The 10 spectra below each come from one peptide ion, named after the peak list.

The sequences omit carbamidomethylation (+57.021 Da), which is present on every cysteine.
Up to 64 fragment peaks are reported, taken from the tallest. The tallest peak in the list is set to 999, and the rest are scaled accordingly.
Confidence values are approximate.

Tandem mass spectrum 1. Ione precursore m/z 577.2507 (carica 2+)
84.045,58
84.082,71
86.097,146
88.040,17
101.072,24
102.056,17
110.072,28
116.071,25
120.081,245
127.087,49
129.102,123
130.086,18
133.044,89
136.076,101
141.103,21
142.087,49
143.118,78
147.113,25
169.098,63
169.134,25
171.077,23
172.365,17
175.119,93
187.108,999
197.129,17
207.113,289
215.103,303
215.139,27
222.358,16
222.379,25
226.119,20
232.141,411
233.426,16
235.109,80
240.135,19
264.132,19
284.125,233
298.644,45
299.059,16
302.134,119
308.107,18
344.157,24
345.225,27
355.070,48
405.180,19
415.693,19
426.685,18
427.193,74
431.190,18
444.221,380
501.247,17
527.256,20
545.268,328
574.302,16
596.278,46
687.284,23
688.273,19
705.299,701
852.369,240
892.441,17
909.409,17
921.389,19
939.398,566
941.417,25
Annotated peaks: y1 = 175.119; y2 = 232.141; y4 = 444.221; y5 = 545.268; y6 = 705.299; y7 = 852.369; y7++ = 426.685; y8 = 939.398; b2 = 215.103; b3 = 302.134; y4-NH3 = 427.193; y5-H2O = 527.256; y5-H2O++ = 264.132; y6-H2O = 687.284; y6-NH3 = 688.273; y8-H2O = 921.389; b3-H2O = 284.125; b4-H2O = 431.190; a1 = 88.040; a2 = 187.108; internal SF-CO = 207.113; internal SF = 235.109; internal FC = 308.107; imm. F = 120.081; imm. C(cam) = 133.044
Top hit: DVSFCTPDGR (prob. 99%)
Share of listed intensity explained: 79%
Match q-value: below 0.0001
Order not fixed by the main ion series: D1-V2, P7-D8

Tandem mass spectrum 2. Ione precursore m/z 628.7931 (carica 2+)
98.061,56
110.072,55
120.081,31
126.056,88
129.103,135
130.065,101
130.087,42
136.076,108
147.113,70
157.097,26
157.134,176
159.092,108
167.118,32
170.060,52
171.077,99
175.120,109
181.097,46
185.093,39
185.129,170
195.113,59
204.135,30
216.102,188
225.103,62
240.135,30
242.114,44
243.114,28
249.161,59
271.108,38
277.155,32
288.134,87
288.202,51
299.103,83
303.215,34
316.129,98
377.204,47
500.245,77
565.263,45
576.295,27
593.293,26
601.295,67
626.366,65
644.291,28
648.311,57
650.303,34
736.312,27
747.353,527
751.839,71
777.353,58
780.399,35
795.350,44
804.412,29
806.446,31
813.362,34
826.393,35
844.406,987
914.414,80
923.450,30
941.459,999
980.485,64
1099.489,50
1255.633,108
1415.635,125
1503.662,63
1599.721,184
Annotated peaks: y1 = 147.113; y3 = 377.204; y6 = 650.303; y7 = 747.353; y8 = 844.406; y9 = 941.459; b2 = 316.129; y1-H2O = 129.103; y1-NH3 = 130.087; y8-H2O = 826.393; y9-H2O = 923.450; a2 = 288.134; internal PP-CO = 167.118; internal PP = 195.113; internal PPPGTD = 565.263; imm. W = 159.092
Top hit: WEPPPGTDTEK (prob. 99%)
Share of listed intensity explained: 51%
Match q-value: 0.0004
Order not fixed by the main ion series: W1-E2, G6-D8, T9-E10

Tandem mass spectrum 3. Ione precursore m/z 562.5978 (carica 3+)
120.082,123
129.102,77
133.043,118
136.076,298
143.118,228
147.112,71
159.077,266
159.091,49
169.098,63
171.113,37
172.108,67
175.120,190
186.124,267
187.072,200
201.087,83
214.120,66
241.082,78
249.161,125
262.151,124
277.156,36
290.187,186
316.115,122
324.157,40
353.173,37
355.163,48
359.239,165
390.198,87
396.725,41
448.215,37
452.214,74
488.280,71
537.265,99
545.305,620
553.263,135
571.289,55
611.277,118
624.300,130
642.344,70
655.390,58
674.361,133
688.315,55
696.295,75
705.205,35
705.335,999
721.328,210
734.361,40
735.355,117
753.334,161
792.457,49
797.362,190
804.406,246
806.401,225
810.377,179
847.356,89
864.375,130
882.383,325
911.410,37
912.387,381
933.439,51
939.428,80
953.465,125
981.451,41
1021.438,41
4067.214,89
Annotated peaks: y1 = 175.120; y3 = 359.239; y4 = 488.280; y5 = 545.305; y6 = 705.335; y6++ = 353.173; y7 = 804.406; y8 = 933.439; b5 = 553.263; b6 = 624.300; b7 = 753.334; b8 = 882.383; b9 = 981.451; y6-NH3 = 688.315; b8-H2O = 864.375; a2 = 171.113; a9 = 953.465; internal PPE = 324.157; internal PEQ = 355.163; internal PPEQ = 452.214; imm. C(cam) = 133.043
Top hit: TPPEQAEEVCGEALR (prob. 99%)
Share of listed intensity explained: 43%
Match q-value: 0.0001
From protein: NADP-dependent oxidoreductase domain-containing protein (VDGE_09659, A0A2J8EI81)
Taxon: Verticillium dahliae
Order not fixed by the main ion series: T1-Q5, A13-L14

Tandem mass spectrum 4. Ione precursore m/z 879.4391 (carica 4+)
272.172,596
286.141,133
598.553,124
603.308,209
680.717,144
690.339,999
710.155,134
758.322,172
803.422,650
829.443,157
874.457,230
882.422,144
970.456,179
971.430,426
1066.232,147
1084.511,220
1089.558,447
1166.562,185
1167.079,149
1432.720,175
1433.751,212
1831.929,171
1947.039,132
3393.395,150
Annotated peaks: y2 = 272.172; y5 = 603.308; y6 = 690.339; y7 = 803.422; y8 = 874.457; y10 = 1089.558; y13 = 1432.720; y22++ = 1166.562; b9 = 971.430; b10 = 1084.511; internal PST = 286.141
Top hit: VNPDTESVELVPSTESPTSITELSQAISTTEPR (prob. 90%)
Share of listed intensity explained: 68%
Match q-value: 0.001
From protein: ADF-H domain-containing protein (BJF96_g9906, A0A2J8FA10)
Taxon: Verticillium dahliae
Order not fixed by the main ion series: V1-E9, P12-I20, T21-L23, S24-Q25, T29-E31, P32-R33

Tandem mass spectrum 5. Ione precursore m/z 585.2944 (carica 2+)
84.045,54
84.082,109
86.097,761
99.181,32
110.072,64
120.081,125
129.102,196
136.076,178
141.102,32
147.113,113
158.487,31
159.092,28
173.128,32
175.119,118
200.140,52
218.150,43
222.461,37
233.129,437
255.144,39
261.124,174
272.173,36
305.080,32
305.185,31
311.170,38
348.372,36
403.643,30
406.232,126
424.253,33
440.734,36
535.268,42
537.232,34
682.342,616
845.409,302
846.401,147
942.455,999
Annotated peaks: y1 = 147.113; y2 = 218.150; y3 = 305.185; y4 = 406.232; y5 = 535.268; y6 = 682.342; y7 = 845.409; y8 = 942.455; y1-H2O = 129.102; a3 = 200.140; internal PY-CO = 233.129; internal PY = 261.124; internal PYFE = 537.232; imm. E-H2O = 84.045; imm. K-NH3 = 84.082; imm. L/I = 86.097; imm. F = 120.081; imm. Y = 136.076
Top hit: GGIPYFETSAK (prob. 99%)
Share of listed intensity explained: 85%
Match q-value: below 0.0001
From protein: Ras-related protein Rab7 (BJF96_g1443, A0A2J8D5X3)
Taxon: Verticillium dahliae
Order not fixed by the main ion series: G1-I3

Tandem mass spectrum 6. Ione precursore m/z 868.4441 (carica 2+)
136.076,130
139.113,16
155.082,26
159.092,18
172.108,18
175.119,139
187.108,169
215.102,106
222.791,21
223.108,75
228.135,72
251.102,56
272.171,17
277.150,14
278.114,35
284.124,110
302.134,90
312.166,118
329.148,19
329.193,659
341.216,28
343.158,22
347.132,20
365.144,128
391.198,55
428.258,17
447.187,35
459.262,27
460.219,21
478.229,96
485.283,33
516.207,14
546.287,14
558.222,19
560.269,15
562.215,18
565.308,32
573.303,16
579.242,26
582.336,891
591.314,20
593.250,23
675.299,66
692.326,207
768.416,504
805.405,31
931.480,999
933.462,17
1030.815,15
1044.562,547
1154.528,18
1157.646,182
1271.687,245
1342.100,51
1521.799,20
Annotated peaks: y1 = 175.119; y3 = 329.193; y4 = 428.258; y5 = 485.283; y6 = 582.336; y7 = 768.416; y8 = 931.480; y9 = 1044.562; y10 = 1157.646; y11 = 1271.687; b2 = 215.102; b3 = 302.134; b5 = 579.242; b6 = 692.326; b7 = 805.405; y3-NH3 = 312.166; y6-NH3 = 565.308; b3-H2O = 284.124; b4-H2O = 447.187; b5-NH3 = 562.215; b6-NH3 = 675.299; a2 = 187.108; internal PG = 155.082; internal SY-CO = 223.108; internal NL = 228.135; internal SY = 251.102; internal YN = 278.114; internal NLI = 341.216; internal SYN-H2O = 347.132; internal SYN = 365.144; internal YNL = 391.198; internal SYNL = 478.229; imm. Y = 136.076; imm. W = 159.092
Top hit: DVSYNLIYWPGVPGR (prob. 99%)
Share of listed intensity explained: 93%
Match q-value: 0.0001
From protein: Glutathione S-transferase (BJF96_g5692, A0A2J8C1I6)
Taxon: Verticillium dahliae
Order not fixed by the main ion series: D1-V2, P13-G14

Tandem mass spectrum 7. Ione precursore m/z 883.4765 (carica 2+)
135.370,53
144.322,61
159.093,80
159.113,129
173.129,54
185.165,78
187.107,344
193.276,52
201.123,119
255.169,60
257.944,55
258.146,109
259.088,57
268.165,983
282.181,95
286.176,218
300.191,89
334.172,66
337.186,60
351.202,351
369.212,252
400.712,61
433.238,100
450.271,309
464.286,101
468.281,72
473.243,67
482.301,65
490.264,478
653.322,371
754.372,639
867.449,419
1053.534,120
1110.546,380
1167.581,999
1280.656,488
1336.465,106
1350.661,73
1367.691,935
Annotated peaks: y4 = 433.238; y5 = 490.264; y6 = 653.322; y7 = 754.372; y8 = 867.449; y9 = 1053.534; y10 = 1110.546; y11 = 1167.581; y12 = 1280.656; y13 = 1367.691; b2 = 187.107; b3 = 286.176; y2-NH3 = 258.146; y5-NH3 = 473.243; y13-NH3 = 1350.661; b3-H2O = 268.165; b5-H2O = 468.281; a2 = 159.113; internal LS-CO = 173.129; internal LS = 201.123; internal SVL-H2O = 282.181; internal SVL = 300.191; imm. W = 159.093
Top hit: VSVLSLGGWLTYGGTQK (prob. 99%)
Share of listed intensity explained: 80%
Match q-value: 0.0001
Order not fixed by the main ion series: V1-S2, G14-K17

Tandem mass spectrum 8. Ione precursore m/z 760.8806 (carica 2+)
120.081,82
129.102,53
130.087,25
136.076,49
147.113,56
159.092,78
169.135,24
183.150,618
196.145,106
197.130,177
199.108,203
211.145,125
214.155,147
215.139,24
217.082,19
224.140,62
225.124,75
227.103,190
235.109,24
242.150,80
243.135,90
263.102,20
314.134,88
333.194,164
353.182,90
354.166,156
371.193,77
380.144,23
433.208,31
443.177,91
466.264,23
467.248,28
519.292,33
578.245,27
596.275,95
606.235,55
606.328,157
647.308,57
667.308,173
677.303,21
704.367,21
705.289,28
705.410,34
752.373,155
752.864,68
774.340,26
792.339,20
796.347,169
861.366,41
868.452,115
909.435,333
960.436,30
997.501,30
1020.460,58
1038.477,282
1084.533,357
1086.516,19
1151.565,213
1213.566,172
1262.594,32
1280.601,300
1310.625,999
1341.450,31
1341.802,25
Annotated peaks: y1 = 147.113; y2 = 333.194; y4 = 519.292; y5 = 606.328; y7 = 868.452; y8 = 997.501; y9 = 1084.533; y10 = 1213.566; y11 = 1310.625; b2 = 211.145; y1-H2O = 129.102; y1-NH3 = 130.087; y11-NH3++ = 647.308; a2 = 183.150; parent-NH3++ = 752.373; internal PE-CO = 199.108; internal ES = 217.082; internal PE = 227.103; internal PES = 314.134; internal SEY = 380.144; internal PESE = 443.177; imm. Y = 136.076; imm. W = 159.092
Top hit: PIPESEYVSSVWK (prob. 90%)
Share of listed intensity explained: 53%
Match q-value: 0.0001
From protein: 2,4-dienoyl-CoA reductase [(3E)-enoyl-CoA-producing] (BJF96_g8481, A0A2J8BTY4)
Taxon: Verticillium dahliae
Order not fixed by the main ion series: P1-I2, Y7-V8, S10-V11

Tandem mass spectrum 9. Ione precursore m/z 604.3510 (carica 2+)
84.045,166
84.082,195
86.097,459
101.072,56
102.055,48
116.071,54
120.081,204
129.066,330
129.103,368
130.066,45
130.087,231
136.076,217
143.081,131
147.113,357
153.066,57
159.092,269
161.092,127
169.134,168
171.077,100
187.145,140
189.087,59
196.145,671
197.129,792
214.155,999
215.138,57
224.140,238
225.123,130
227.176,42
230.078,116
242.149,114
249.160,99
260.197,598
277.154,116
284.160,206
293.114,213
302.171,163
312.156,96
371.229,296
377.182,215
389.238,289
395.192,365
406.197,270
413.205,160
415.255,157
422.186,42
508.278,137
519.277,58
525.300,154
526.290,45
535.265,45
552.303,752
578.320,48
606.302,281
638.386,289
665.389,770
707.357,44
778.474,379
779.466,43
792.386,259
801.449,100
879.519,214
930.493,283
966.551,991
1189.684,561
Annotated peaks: y1 = 147.113; y2 = 260.197; y3 = 389.238; y4 = 552.303; y5 = 665.389; y6 = 778.474; y7 = 879.519; y8 = 966.551; b2 = 242.149; y1-H2O = 129.103; y1-NH3 = 130.087; y3-H2O = 371.229; b2-H2O = 224.140; b2-NH3 = 225.123; b3-NH3 = 312.156; b4-NH3 = 413.205; b5-H2O = 525.300; b5-NH3 = 526.290; b6-H2O = 638.386; b7-H2O = 801.449; b8-H2O = 930.493; a1 = 101.072; a2 = 214.155; internal ST-CO = 161.092; internal ST-H2O = 171.077; internal TL-CO = 187.145; internal ST = 189.087; internal TL-H2O = 197.129; internal TL = 215.138; internal LL = 227.176; internal LY-CO = 249.160; internal LY = 277.154; internal IST-H2O = 284.160; internal YE = 293.114; internal IST = 302.171; internal LYE = 406.197; internal ISTL = 415.255; imm. E-H2O = 84.045; imm. K-NH3 = 84.082; imm. L/I = 86.097; imm. E = 102.055; imm. Y = 136.076
Top hit: QISTLLYELK (prob. 99%)
Share of listed intensity explained: 74%
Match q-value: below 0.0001
From protein: 3-ketoacyl-CoA thiolase (BJF96_g2955, A0A2J8E927)
Taxon: Verticillium dahliae
Order not fixed by the main ion series: Q1-I2

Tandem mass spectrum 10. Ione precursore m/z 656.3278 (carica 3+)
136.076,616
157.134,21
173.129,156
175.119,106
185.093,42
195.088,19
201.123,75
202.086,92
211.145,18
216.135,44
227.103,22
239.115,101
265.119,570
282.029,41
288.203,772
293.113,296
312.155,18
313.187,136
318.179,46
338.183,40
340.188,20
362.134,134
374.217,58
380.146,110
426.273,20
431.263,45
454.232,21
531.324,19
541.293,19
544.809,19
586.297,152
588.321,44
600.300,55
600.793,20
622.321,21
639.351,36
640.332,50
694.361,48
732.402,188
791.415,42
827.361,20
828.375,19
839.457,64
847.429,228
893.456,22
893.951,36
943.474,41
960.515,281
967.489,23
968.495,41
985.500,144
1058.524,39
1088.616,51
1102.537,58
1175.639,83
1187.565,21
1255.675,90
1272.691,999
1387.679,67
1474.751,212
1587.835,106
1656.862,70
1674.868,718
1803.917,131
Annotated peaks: y1 = 175.119; y2 = 288.203; y4 = 531.324; y6 = 732.402; y7 = 847.429; y8 = 960.515; y9 = 1088.616; y9++ = 544.809; y10 = 1175.639; y10++ = 588.321; y11 = 1272.691; y12++ = 694.361; y13 = 1474.751; y14 = 1587.835; y15 = 1674.868; y16 = 1803.917; b2 = 293.113; b3 = 380.146; y11-NH3 = 1255.675; y15-H2O = 1656.862; y16-H2O++ = 893.456; y16-NH3++ = 893.951; b3-H2O = 362.134; b10-H2O = 1102.537; a2 = 265.119; internal SL-CO = 173.129; internal PS = 185.093; internal SL = 201.123; internal SK = 216.135; internal PSK = 313.187; internal PSKL = 426.273; imm. Y = 136.076
Top hit: YESLSDPSKLDSNKDLR (prob. 99%)
Share of listed intensity explained: 82%
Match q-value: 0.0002
Order not fixed by the main ion series: S12-N13, K14-D15

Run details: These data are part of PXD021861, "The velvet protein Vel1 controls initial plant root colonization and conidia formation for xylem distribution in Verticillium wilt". The sample was prepared from Verticillium dahliae JR2. Protein digestion was performed with trypsin. The mass spectrometer used for acquisition was Q Exactive HF. Note that fragments of known charge are reported as if singly charged.